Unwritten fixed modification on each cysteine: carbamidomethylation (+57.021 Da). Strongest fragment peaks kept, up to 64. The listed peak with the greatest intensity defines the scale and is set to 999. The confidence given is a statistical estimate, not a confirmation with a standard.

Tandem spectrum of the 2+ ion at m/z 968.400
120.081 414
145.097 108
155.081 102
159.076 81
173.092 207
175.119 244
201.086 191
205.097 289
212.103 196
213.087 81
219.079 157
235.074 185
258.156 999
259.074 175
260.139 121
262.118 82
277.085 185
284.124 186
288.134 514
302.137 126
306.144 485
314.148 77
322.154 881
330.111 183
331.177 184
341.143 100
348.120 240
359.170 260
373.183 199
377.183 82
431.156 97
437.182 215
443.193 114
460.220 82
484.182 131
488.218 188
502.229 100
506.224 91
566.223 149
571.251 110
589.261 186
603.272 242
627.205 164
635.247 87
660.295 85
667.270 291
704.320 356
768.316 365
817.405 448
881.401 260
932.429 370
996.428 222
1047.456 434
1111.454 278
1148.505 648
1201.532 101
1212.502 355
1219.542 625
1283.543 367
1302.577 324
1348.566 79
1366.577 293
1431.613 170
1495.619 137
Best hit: FGTAEM[Oxidation]ATDDLTTEDM[Oxidation]R
Certainty: 99%
Also possible: n/a
Theoretical neutral mass: 1934.7874 Da
Explained intensity: 76%
Bonds covered: 15 of 16
Protein's organism: Spodoptera frugiperda
Order not fixed by the main ion series: F1-G2
Assignments: 120.081 is immonium F | 175.119 is y1 | 205.097 is b2 | 258.156 is y2-CH4SO | 284.124 is internal-TAE-H2O | 288.134 is b3-H2O | 302.137 is internal-TAE | 306.144 is b3 | 322.154 is y2 | 330.111 is internal-AEM[Oxidation]-H2O | 348.120 is internal-AEM[Oxidation] | 359.170 is b4-H2O | 373.183 is y3-CH4SO | 377.183 is b4 | 437.182 is y3 | 488.218 is b5-H2O | 506.224 is b5 | 566.223 is y4 | 589.261 is b6-CH4SO | 603.272 is y5-CH4SO | 635.247 is b6-H2O | 660.295 is b7-CH4SO | 667.270 is y5 | 704.320 is y6-CH4SO | 768.316 is y6 | 817.405 is y7-CH4SO | 881.401 is y7 | 932.429 is y8-CH4SO | 996.428 is y8 | 1047.456 is y9-CH4SO | 1111.454 is y9 | 1148.505 is y10-CH4SO | 1212.502 is y10 | 1219.542 is y11-CH4SO | 1283.543 is y11 | 1366.577 is y12-CH4SO | 1495.619 is y13-CH4SO

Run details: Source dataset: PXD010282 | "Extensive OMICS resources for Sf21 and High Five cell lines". Species listed for the study: Spodoptera frugiperda and Trichoplusia ni. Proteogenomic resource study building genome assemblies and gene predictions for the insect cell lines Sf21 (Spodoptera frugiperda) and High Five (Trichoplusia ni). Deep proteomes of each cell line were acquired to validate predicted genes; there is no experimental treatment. Peptides were generated by digestion with trypsin. Charge deconvolution was applied to those fragments whose charge was readable.